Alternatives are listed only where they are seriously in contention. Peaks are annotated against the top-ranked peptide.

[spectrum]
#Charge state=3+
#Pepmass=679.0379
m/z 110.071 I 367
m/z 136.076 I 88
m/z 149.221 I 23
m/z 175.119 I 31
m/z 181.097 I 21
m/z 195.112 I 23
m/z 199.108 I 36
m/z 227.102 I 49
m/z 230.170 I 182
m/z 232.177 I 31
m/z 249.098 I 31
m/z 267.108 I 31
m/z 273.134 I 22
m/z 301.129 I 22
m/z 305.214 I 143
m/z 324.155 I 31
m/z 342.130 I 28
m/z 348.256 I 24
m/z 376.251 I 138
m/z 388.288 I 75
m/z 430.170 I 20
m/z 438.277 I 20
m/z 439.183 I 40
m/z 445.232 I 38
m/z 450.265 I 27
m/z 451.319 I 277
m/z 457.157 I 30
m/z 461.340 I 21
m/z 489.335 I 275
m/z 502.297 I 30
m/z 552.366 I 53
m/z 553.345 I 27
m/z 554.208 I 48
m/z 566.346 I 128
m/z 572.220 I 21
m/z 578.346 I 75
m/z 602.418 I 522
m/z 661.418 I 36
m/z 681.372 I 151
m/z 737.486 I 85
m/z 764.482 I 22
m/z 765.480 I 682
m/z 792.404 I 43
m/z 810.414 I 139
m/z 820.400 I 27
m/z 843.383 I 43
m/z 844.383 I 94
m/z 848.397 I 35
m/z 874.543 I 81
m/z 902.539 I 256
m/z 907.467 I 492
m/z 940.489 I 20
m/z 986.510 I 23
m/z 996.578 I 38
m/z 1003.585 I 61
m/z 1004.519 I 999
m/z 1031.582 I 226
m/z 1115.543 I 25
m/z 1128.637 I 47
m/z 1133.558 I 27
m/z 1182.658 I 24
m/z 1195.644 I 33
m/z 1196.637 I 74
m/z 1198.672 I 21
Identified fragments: 110.071: Imm-H | 136.076: Imm-Y | 195.112: int(PP) | 199.108: int(EP-CO) | 227.102: int(EP) | 249.098: int(HE-H2O) | 267.108: int(HE) | 273.134: int(YH-CO) | 301.129: int(YH) | 305.214: intact tag | 324.155: int(EPP) | 342.130: int(PED) | 348.256: a1 | 376.251: b1 | 430.170: int(YHE) | 439.183: int(PPED) | 445.232: y5-H2O 2+ | 451.319: y1 | 457.157: int(PEDD) | 461.340: a2 | 489.335: b2 | 554.208: int(PPEDD) | 566.346: y2 | 602.418: b3 | 681.372: y3 | 737.486: a4 | 765.480: b4 | 792.404: y4-H2O | 810.414: y4 | 874.543: a5 | 902.539: b5 | 907.467: y5 | 986.510: y6-H2O | 1003.585: a6 | 1004.519: y6 | 1031.582: b6 | 1115.543: y7-H2O | 1128.637: b7 | 1133.558: y7
Best candidate: (+304.21)-ALLYHEPPEDDK(+304.21)
Reliability: 99%
Modifications: a TMTpro tag on the N-terminus and a TMTpro tag on K12
Chemical formula: C80[13C]14H145N17[15N]4O28
Calculated monoisotopic mass: 2034.0919 Da
Precursor error: -0.0 ppm
Protein match: Calsequestrin-1 (Casq1, O09165)
Position in protein: 68-79
Neutral mass: 2034.092 Da
Residues the ladder does not order: none

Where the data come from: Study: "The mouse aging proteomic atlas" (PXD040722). Organism(s): Mus musculus. Recorded for this sample: strain: C57BL/6J; genotype: wild type; mixed in run: ages 6, 15, 24 and 30 months. The proteins were cleaved with trypsin. Data were collected on Orbitrap Fusion Lumos.